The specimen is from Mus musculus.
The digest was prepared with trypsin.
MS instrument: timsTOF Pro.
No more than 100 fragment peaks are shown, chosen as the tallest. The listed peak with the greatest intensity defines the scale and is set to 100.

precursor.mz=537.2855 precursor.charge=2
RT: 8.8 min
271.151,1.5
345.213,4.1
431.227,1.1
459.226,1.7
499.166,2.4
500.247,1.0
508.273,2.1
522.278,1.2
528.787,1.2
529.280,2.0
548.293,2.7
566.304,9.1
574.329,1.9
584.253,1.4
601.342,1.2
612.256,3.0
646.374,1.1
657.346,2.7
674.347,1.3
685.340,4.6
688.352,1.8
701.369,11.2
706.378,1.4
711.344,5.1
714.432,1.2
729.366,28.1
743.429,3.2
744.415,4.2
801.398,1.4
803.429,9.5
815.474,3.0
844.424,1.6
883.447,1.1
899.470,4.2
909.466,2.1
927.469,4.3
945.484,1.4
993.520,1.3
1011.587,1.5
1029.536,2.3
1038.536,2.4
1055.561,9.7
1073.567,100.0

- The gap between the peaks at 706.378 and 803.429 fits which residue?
  Between the peaks lies a gap of 97.051, matching proline (P), for which the residue mass is 97.053.

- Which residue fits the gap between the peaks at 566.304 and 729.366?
  They sit 163.062 apart, and that matches tyrosine (Y) (residue mass 163.063).

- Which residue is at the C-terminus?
  Lysine, symbol K.

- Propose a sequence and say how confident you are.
  NRPPTYPTK - 0.90

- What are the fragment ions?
  345.21 -> y3+, 508.27 -> y4+, 706.38 -> y6+, 803.43 -> y7+, 271.15 -> b2+, 566.30 -> b5+, 729.37 -> b6+, 927.47 -> b8+, 548.29 -> b5-H2O+, 701.37 -> a6+, 899.47 -> a8+, 1073.57 -> precursor+, 459.23 -> int PPTY

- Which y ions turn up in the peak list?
  y3, y4, y6 and y7.

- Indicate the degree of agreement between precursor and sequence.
  m/z (calc) = 537.2905; error = -9.4 ppm.

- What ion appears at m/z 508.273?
  mz=508.273; ion=y4+; description=the last 4 residues (YPTK), charge 1+

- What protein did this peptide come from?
  Eukaryotic translation initiation factor 5 (Eif5, P59325), residues 47 to 55.